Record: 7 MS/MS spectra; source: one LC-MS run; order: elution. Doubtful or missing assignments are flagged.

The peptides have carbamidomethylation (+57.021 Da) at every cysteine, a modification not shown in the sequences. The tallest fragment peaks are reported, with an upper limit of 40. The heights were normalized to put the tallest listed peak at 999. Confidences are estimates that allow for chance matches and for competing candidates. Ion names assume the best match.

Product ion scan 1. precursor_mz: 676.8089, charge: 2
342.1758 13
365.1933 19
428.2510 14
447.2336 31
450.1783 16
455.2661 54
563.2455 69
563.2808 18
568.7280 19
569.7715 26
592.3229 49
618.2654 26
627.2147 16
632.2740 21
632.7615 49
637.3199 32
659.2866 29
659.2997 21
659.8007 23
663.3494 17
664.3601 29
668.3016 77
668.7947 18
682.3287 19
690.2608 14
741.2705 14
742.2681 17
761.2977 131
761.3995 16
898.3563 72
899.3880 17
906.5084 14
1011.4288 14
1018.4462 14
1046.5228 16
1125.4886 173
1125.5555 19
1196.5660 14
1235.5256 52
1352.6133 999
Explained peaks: [(342.1758, "b3"), (365.1933, "internal NLH"), (447.2336, "y4"), (455.2661, "b4"), (563.2455, "y9^2+"), (592.3229, "b5"), (618.2654, "y10-H2O^2+"), (663.3494, "b6"), (668.3016, "precursor-NH3^2+"), (690.2608, "y5"), (761.2977, "y6"), (898.3563, "y7"), (1011.4288, "y8"), (1125.4886, "y9"), (1235.5256, "y10-H2O"), (1352.6133, "precursor")]
Peptide call: VQNLHAY[Phospho]QSGR
P(correct): 0.99
Other candidates: none in contention

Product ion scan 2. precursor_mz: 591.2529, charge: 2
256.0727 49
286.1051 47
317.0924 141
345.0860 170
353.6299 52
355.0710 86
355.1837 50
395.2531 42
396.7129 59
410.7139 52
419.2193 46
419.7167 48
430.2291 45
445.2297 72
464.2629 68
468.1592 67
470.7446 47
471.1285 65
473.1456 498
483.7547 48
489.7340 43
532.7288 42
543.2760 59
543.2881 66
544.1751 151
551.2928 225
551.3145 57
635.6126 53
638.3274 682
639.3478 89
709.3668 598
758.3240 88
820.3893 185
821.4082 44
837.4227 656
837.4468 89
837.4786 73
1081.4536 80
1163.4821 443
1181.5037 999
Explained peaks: [(317.0924, "a2"), (345.0860, "b2"), (355.1837, "y7^2+"), (419.2193, "y8^2+"), (419.7167, "y8^2+ isotope"), (464.2629, "y4"), (473.1456, "b3"), (544.1751, "b4"), (551.2928, "y5"), (638.3274, "y6"), (709.3668, "y7"), (820.3893, "y8-NH3"), (837.4227, "y8"), (1181.5037, "precursor")]
Peptide call: TY[Phospho]QASSAAFR
P(correct): 0.99
Other candidates: none in contention

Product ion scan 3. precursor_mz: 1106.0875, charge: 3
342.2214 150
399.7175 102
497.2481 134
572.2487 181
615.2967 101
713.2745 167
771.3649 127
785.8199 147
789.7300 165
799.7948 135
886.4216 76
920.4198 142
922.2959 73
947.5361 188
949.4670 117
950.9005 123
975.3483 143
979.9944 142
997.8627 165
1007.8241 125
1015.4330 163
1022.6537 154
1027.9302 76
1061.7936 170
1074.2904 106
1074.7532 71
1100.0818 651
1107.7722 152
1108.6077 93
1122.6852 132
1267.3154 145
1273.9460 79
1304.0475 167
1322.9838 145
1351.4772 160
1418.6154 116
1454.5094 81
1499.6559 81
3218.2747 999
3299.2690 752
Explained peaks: [(615.2967, "b6"), (771.3649, "y7"), (799.7948, "y14^2+"), (1015.4330, "y9"), (1100.0818, "precursor-H2O^3+"), (1322.9838, "y23^2+"), (1351.4772, "y24^2+"), (1454.5094, "b27^2+")]
Peptide call: ELVGDTGSQEGDHEPS[Phospho]GS[Phospho]ETEEDTSSSPHR
P(correct): 0.20
Other candidates: ELVGDTGS[Phospho]QEGDHEPSGS[Phospho]ETEEDTSSSPHR - 0.10; ELVGDTGSQEGDHEPS[Phospho]GSET[Phospho]EEDTSSSPHR - 0.10; ELVGDTGS[Phospho]QEGDHEPSGSET[Phospho]EEDTSSSPHR - 0.05
The site of the modification is ambiguous.

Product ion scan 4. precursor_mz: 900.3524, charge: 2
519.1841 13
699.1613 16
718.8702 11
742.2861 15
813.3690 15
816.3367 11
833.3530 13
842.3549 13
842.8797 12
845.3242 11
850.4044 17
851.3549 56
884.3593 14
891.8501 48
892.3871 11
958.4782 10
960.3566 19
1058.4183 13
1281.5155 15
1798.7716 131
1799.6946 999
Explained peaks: [(519.1841, "y3"), (742.2861, "b6"), (845.3242, "y5"), (851.3549, "precursor-H3PO4^2+"), (891.8501, "precursor-NH3^2+"), (1058.4183, "y8"), (1281.5155, "b11"), (1799.6946, "precursor")]
Peptide call: TTRTS[Phospho]DVGGYYY[Phospho]EK
P(correct): 0.15
Other candidates: TTRT[Phospho]SDVGGYYY[Phospho]EK - 0.15; T[Phospho]TRTSDVGGYYY[Phospho]EK - 0.15; TT[Phospho]RTSDVGGYYY[Phospho]EK - 0.10
The site of the modification is ambiguous.

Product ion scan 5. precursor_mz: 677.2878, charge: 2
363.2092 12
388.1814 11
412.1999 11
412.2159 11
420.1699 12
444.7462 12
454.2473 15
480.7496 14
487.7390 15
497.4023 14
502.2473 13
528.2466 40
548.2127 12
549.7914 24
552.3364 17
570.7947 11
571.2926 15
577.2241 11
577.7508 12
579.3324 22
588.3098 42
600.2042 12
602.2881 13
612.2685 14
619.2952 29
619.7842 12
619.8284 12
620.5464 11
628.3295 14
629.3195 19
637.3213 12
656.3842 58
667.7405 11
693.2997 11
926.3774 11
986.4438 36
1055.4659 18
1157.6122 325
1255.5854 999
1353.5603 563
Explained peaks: [(363.2092, "y6-H3PO4^2+"), (412.1999, "y6^2+"), (444.7462, "y7-H3PO4^2+"), (528.2466, "y8-H3PO4^2+"), (577.2241, "y8^2+"), (600.2042, "b5-H3PO4"), (656.3842, "y5"), (986.4438, "y7"), (1055.4659, "y8-H3PO4"), (1353.5603, "precursor")]
Peptide call: SLS[Phospho]YS[Phospho]PVERR
P(correct): 0.80
Other candidates: SLSY[Phospho]S[Phospho]PVERR - 0.05
The site of the modification is ambiguous.

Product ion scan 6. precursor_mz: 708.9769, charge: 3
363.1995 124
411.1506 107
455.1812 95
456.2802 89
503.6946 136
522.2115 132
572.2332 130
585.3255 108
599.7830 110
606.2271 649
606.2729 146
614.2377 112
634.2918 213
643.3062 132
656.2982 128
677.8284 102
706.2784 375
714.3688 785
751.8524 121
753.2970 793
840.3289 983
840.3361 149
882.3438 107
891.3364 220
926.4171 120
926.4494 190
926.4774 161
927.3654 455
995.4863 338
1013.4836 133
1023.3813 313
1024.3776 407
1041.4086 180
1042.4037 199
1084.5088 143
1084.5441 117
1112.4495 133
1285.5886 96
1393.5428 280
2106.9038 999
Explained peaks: [(363.1995, "y3"), (455.1812, "y7-H2O^2+"), (456.2802, "b4"), (572.2332, "internal PDSANS"), (585.3255, "b5"), (599.7830, "b11^2+"), (606.2271, "y4"), (634.2918, "b12-H2O^2+"), (643.3062, "b12^2+"), (706.2784, "y12^2+"), (714.3688, "b6"), (753.2970, "y5"), (840.3289, "y6"), (926.4494, "b8"), (927.3654, "y7"), (995.4863, "b9-H2O"), (1013.4836, "b9"), (1023.3813, "y8-H2O"), (1024.3776, "y8-NH3"), (1041.4086, "y8"), (1042.4037, "y8 isotope"), (1084.5088, "b10"), (1112.4495, "y9"), (1285.5886, "b12"), (1393.5428, "y12-H2O")]
Peptide call: KLDVEEPDSANSSFY[Phospho]STR
P(correct): 0.99
Other candidates: none in contention

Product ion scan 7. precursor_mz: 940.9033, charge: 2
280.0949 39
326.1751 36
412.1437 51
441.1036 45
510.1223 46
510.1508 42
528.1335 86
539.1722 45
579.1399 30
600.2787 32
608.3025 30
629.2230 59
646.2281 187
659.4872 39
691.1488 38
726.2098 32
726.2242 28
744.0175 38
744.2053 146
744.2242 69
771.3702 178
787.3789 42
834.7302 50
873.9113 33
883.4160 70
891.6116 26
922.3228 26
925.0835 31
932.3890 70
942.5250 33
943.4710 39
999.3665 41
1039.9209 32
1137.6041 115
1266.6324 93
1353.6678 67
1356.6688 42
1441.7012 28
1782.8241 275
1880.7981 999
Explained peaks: [(441.1036, "b4"), (510.1223, "b5-H2O"), (528.1335, "b5"), (608.3025, "y5"), (646.2281, "b7-H3PO4"), (726.2098, "b7-H2O"), (744.2053, "b7"), (771.3702, "y6"), (922.3228, "b9-H2O"), (932.3890, "precursor-NH3^2+"), (1137.6041, "y10"), (1266.6324, "y11"), (1353.6678, "y12"), (1880.7981, "precursor")]
Peptide call: SDS[Phospho]ASSEPVGIYQGFEK
P(correct): 0.45
Other candidates: S[Phospho]DSASSEPVGIYQGFEK - 0.40
The site of the modification is ambiguous.

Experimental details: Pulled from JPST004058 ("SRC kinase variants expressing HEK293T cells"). The material is from Homo sapiens. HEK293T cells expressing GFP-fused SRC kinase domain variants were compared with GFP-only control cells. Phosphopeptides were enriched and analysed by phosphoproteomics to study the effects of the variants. Sample conditions: strain: HEK293T; material: cell lysate; extract: TiO2 phosphopeptide enrichment. The peptides come from proteins digested with trypsin.